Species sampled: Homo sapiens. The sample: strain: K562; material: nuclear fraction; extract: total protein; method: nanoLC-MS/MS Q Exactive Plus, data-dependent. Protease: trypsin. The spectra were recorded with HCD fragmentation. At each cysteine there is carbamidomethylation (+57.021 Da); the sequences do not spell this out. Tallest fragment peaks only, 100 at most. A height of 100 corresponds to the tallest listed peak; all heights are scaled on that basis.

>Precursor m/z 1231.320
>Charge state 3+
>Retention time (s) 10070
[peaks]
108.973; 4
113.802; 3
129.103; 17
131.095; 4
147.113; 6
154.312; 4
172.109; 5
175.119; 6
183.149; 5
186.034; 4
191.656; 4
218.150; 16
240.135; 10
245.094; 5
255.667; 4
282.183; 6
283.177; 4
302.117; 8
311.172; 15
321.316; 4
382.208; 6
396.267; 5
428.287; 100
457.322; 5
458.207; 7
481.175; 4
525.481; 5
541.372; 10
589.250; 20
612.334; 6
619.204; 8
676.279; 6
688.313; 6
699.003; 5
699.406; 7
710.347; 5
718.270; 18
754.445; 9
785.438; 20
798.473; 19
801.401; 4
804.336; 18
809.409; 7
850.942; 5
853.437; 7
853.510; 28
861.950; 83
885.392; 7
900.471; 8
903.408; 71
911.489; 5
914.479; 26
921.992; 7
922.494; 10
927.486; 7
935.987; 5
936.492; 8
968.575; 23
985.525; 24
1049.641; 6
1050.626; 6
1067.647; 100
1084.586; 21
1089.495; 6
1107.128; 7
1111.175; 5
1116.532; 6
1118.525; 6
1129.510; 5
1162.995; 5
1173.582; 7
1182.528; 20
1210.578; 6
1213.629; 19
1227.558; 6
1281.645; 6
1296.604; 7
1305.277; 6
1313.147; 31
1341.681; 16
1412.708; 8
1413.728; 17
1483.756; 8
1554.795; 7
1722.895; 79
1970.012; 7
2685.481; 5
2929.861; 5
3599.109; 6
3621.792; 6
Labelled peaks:
| m/z | ion |
|---|---|
| 428.287 | y4 |
| 1067.647 | b10 |
| 861.950 | y17²⁺ |
| 1722.895 | y17 |
| 1313.147 | y27²⁺ |
| 914.479 | y8 |
| 985.525 | b20²⁺ |
| 968.575 | b9 |
| 1084.586 | y10 |
| 785.438 | y7 |
| 589.250 | internal PMGGVM(+15.99) |
| 798.473 | b7 |
| 1213.629 | y11 |
| 129.103 | y1-H2O |
| 218.150 | y2 |
| 1341.681 | y12 |
| 311.172 | internal PAAA |
| 541.372 | y5 |
| 240.135 | internal PAA |
| 900.471 | b18²⁺ |
| 1412.708 | y13 |
| 936.492 | b19²⁺ isotope |
| 1483.756 | y14 |
| 1554.795 | y15 |
| 1970.012 | b20 |
| 927.486 | b19-NH3²⁺ |
| 853.437 | y17-NH3²⁺ |
| 699.406 | b6 |
| 147.113 | y1 |
| 1050.626 | b10-NH3 |
| 282.183 | internal PIA |
| 1049.641 | b10-H2O |
| 382.208 | internal PAAAA |
| 911.489 | y18²⁺ |
| 935.987 | b19²⁺ |
Candidate sequences:
#1 TLKIQDVGLVPMGGVM(+15.99)SGAVPAAAAQEAVEEDIPIAK (55%)
#2 TLKIQDVGLVPM(+15.99)GGVMSGAVPAAAAQEAVEEDIPIAK (40%)
Localization is not certain.
From protein: Large ribosomal subunit protein bL12m (MRPL12, P52815); Location: 89-125